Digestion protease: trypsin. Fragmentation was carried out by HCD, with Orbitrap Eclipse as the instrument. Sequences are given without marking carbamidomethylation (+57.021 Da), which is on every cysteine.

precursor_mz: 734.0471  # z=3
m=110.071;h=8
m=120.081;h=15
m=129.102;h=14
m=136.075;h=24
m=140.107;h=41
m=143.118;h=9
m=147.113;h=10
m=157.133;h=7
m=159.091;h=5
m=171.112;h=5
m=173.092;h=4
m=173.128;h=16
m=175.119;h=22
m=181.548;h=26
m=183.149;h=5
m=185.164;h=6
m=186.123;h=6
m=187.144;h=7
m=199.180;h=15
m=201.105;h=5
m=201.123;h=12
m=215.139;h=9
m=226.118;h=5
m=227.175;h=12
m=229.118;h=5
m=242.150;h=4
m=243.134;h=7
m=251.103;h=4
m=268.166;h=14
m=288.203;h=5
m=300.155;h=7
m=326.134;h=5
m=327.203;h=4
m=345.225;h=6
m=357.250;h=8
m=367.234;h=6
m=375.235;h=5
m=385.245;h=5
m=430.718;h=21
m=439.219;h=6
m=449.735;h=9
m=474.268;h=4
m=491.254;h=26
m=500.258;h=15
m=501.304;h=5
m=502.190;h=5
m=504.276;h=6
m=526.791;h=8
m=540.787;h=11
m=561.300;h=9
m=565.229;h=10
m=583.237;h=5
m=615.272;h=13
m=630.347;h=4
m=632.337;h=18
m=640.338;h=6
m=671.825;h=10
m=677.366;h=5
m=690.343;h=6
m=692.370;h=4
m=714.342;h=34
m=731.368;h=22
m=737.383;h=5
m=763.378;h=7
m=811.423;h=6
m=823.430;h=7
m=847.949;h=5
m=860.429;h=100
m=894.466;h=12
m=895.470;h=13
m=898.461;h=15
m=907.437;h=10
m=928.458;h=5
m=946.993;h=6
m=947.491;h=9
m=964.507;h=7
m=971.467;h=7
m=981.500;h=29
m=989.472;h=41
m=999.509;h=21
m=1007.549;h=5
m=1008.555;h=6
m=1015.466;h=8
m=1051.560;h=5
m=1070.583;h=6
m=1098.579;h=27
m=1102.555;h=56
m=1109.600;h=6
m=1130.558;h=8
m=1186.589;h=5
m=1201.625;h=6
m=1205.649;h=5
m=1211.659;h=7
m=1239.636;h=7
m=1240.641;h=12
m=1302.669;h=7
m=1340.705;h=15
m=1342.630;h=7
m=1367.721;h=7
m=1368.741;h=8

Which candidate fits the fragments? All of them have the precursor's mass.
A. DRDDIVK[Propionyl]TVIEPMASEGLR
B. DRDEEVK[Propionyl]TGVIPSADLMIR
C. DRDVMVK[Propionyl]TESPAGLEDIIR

The answer is A, DRDDIVK[Propionyl]TVIEPMASEGLR. The matched b and y ions number 24 for A, 2 for B and 4 for C.

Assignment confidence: 0.90
Peak annotations: int(GL-CO) (143.118) | int(GL) (171.112) | int(TV-CO) (173.128) | y1 (175.119) | int(TV) (201.123) | int(IE-CO) (215.139) | int(DI) (229.118) | int(IE) (243.134) | y2 (288.203) | int(EGL) (300.155) | y3 (345.225) | int(VK[Propionyl]T-H2O) (367.234) | int(VK[Propionyl]T) (385.245) | y8++ (430.718) | b7++ (449.735) | y4 (474.268) | b8-H2O++ (491.254) | b8++ (500.258) | b4 (502.190) | b9-H2O++ (540.787) | y5 (561.300) | b5 (615.272) | y6 (632.337) | b6 (714.342) | y7 (763.378) | b14-H2O++ (811.423) | y8 (860.429) | b7 (898.461) | b16++ (928.458) | y9-H2O (971.467) | b8-H2O (981.500) | y9 (989.472) | b8 (999.509) | a9 (1070.583) | b9 (1098.579) | y10 (1102.555) | y11 (1201.625) | b10 (1211.659) | y12 (1302.669) | b11 (1340.705)